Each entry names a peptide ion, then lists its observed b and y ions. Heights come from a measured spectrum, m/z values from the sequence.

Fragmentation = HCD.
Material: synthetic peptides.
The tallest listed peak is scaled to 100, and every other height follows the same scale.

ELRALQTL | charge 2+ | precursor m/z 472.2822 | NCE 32
- 132.102; 64% y1
- 233.150; 55% y2
- 243.134; 4% b2
- 399.235; 8% b3
- 470.272; 13% b4
- 583.356; 56% b5
- 701.430; 10% y6
- 711.415; 100% b6
- 812.462; 25% b7

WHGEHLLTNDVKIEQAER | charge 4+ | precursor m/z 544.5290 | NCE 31
- 175.119; 22% y1
- 304.162; 5% y2
- 324.146; 54% b2
- 375.199; 11% y3
- 380.680; 34% b6++
- 437.243; 28% y7++
- 486.777; 50% y8++
- 503.257; 28% y4
- 555.969; 5% y14+++
- 601.312; 28% y10++
- 602.281; 52% b10++
- 617.990; 32% y16+++
- 632.300; 64% y5
- 647.268; 44% b5
- 651.836; 100% y11++
- 663.676; 58% y17+++
- 708.378; 70% y12++
- 745.384; 70% y6
- 760.353; 22% b6
- 764.920; 13% y13++
- 873.479; 29% y7
- 926.482; 7% y16++
- 972.547; 7% y8

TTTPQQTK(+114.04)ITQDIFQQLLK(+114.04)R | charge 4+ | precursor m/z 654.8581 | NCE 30
- 175.119; 13% y1
- 203.103; 45% b2
- 417.257; 49% y2
- 450.275; 10% y6++
- 523.809; 23% y7++
- 529.262; 5% b5
- 530.341; 100% y3
- 637.864; 8% y9++
- 643.425; 77% y4
- 657.320; 11% b6
- 701.894; 6% y10++
- 729.365; 24% b12++
- 752.418; 21% y11++
- 771.484; 97% y5
- 771.761; 38% y17+++
- 785.907; 12% b13++
- 805.443; 25% y18+++
- 808.960; 17% y12++
- 899.542; 58% y6
- 930.029; 6% y13++
- 980.552; 9% y14++
- 1044.582; 7% y15++
- 1046.611; 45% y7
- 1113.590; 6% b9
- 1274.722; 6% y9

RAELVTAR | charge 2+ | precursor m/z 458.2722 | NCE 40
- 175.119; 100% y1
- 228.146; 9% b2
- 246.156; 12% y2
- 347.204; 8% y3
- 357.188; 70% b3
- 446.272; 8% y4

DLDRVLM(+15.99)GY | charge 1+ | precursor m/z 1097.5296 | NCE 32
- 229.118; 21% b2
- 344.145; 21% b3
- 386.138; 15% y3
- 499.222; 29% y4
- 500.246; 94% b4
- 599.315; 35% b5
- 712.399; 50% b6
- 754.392; 100% y6
- 982.503; 85% y8

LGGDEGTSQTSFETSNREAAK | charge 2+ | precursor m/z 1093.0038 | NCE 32
- 147.113; 19% y1
- 171.113; 6% b2
- 218.150; 19% y2
- 289.187; 19% y3
- 343.161; 31% b4
- 418.230; 12% y4
- 472.204; 12% b5
- 574.331; 12% y5
- 630.273; 19% b7
- 688.374; 25% y6
- 717.305; 12% b8
- 775.406; 44% y7
- 778.371; 19% y14++
- 828.895; 19% y15++
- 845.364; 12% b9
- 857.406; 38% y16++
- 876.453; 81% y8
- 921.927; 50% y17++
- 946.411; 6% b10
- 979.440; 6% y18++
- 1005.496; 62% y9
- 1007.951; 25% y19++
- 1036.462; 38% y20++
- 1152.564; 50% y10
- 1239.596; 94% y11
- 1340.644; 100% y12
- 1468.703; 31% y13
- 1555.735; 62% y14
- 1656.782; 12% y15
- 1713.804; 19% y16

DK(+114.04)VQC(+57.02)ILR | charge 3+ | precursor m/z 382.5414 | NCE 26
- 175.119; 27% y1
- 179.590; 2% b2++
- 201.147; 2% y3++
- 281.163; 4% y4++
- 288.203; 79% y2
- 293.153; 6% b4++
- 345.192; 4% y5++
- 358.172; 36% b2
- 394.726; 2% y6++
- 401.287; 55% y3
- 457.241; 27% b3
- 561.318; 100% y4
- 585.299; 9% b4
- 689.376; 29% y5
- 745.330; 5% b5
- 788.445; 9% y6

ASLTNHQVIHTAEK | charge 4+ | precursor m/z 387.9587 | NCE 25
- 147.113; 14% y1
- 159.076; 27% b2
- 276.155; 6% y2
- 293.153; 16% y5++
- 347.193; 13% y3
- 349.695; 6% y6++
- 354.861; 6% y9+++
- 392.876; 13% y10+++
- 426.558; 56% y11+++
- 448.240; 27% y4
- 463.259; 3% y8++
- 464.253; 97% y12+++
- 487.251; 32% b5
- 493.263; 70% y13+++
- 531.788; 40% y9++
- 585.299; 34% y5
- 588.810; 29% y10++
- 601.817; 3% b11++
- 639.333; 100% y11++
- 695.875; 2% y12++
- 698.383; 14% y6
- 797.452; 10% y7
- 925.510; 8% y8
- 1062.569; 2% y9

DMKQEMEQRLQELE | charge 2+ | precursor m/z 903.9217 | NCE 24
- 148.060; 22% y1
- 261.145; 14% y2
- 375.170; 9% b3
- 390.187; 10% y3
- 503.228; 6% b4
- 631.330; 10% y5
- 632.271; 10% b5
- 709.332; 22% b11++
- 716.840; 6% y11++
- 773.853; 69% b12++
- 780.888; 35% y12++
- 787.431; 9% y6
- 830.395; 100% b13++
- 846.408; 53% y13++
- 915.489; 15% y7
- 1044.532; 14% y8
- 1175.573; 10% y9
- 1304.615; 10% y10
- 1432.674; 13% y11

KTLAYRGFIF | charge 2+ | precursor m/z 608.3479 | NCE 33
- 166.086; 13% y1
- 230.150; 10% b2
- 279.170; 5% y2
- 343.234; 3% b3
- 414.271; 3% b4
- 469.266; 14% b8++
- 525.808; 12% b9++
- 639.361; 5% y5
- 733.436; 3% b6
- 802.425; 25% y6
- 873.462; 53% y7
- 937.525; 16% b8
- 986.546; 97% y8
- 1050.609; 8% b9
- 1087.594; 100% y9

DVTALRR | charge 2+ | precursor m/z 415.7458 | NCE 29
- 175.119; 38% y1
- 215.103; 21% b2
- 258.174; 6% y4++
- 308.698; 27% y5++
- 316.150; 6% b3
- 331.220; 2% y2
- 358.232; 100% y6++
- 387.187; 3% b4
- 444.304; 4% y3
- 515.341; 9% y4
- 616.389; 22% y5
- 656.373; 11% b6

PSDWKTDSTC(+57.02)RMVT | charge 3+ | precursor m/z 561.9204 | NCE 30
- 120.066; 38% y1
- 185.092; 19% b2
- 219.134; 5% y2
- 300.119; 25% b3
- 307.650; 2% b5++
- 358.174; 6% b6++
- 384.181; 3% y6++
- 415.688; 21% b7++
- 459.204; 5% b8++
- 486.198; 13% b4
- 506.276; 6% y4
- 599.781; 22% y10++
- 614.293; 5% b5
- 666.306; 22% y5
- 667.793; 11% b11++
- 692.821; 43% y11++
- 733.314; 30% b12++
- 750.334; 29% y12++
- 767.354; 16% y6
- 782.848; 22% b13++
- 793.851; 100% y13++
- 854.386; 32% y7
- 969.413; 24% y8
- 1070.460; 30% y9
- 1198.555; 3% y10